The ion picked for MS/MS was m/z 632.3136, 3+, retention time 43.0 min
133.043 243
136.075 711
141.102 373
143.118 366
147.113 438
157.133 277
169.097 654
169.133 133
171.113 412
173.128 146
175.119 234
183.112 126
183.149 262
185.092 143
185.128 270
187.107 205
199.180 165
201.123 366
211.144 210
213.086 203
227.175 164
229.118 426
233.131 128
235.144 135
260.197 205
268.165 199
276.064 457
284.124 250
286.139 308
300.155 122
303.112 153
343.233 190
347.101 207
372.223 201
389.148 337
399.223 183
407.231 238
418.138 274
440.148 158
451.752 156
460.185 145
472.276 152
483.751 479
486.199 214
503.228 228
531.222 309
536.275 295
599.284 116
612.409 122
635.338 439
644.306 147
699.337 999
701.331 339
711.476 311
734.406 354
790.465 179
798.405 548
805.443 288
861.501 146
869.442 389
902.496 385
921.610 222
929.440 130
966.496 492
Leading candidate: AAC[Carbamidomethyl]DLLGLDPAVYEM[Oxidation]LK
ID confidence: 99%
Molecular formula: C83H135N19O27S2
Monoisotopic mass: 1893.9216 Da
Mass error: -1.4 ppm
Share of listed intensity explained: 58%
Cleavages seen: 13 of 16
Organism: Coprothermobacter proteolyticus
Order taken from the database: A1-C3, L8-D9
Interpreted peaks: 133.043 -> imm(C(cam)), 136.075 -> imm(Y), 147.113 -> y1, 260.197 -> y2, 268.165 -> int(PAV), 284.124 -> int(DPA), 286.139 -> int(GLD), 303.112 -> b3, 343.233 -> y3-CH4SO, 347.101 -> int(AC[Carbamidomethyl]D), 389.148 -> int(C[Carbamidomethyl]DL), 399.223 -> int(DLLG), 407.231 -> y3, 418.138 -> b4, 440.148 -> int(YEM[Oxidation]), 451.752 -> y8-CH4SO^2, 460.185 -> int(AC[Carbamidomethyl]DL), 472.276 -> y4-CH4SO, 483.751 -> y8^2, 503.228 -> a5, 531.222 -> b5, 536.275 -> y4, 635.338 -> y5-CH4SO, 644.306 -> b6, 699.337 -> y5, 701.331 -> b7, 734.406 -> y6-CH4SO, 798.405 -> y6, 805.443 -> y7-CH4SO, 869.442 -> y7, 902.496 -> y8-CH4SO, 929.440 -> b9, 966.496 -> y8

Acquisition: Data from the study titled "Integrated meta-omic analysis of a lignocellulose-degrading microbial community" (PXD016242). Experimental condition: organism: SEM1b microbial consortium (Ruminiclostridium thermocellum, Coprothermobacter proteolyticus, Methanothermobacter thermautotrophicus and others); material: cells from culture; medium: spruce cellulose medium; time: 18 h. The protease here was trypsin. Fragmentation by HCD; spectra measured on Q Exactive.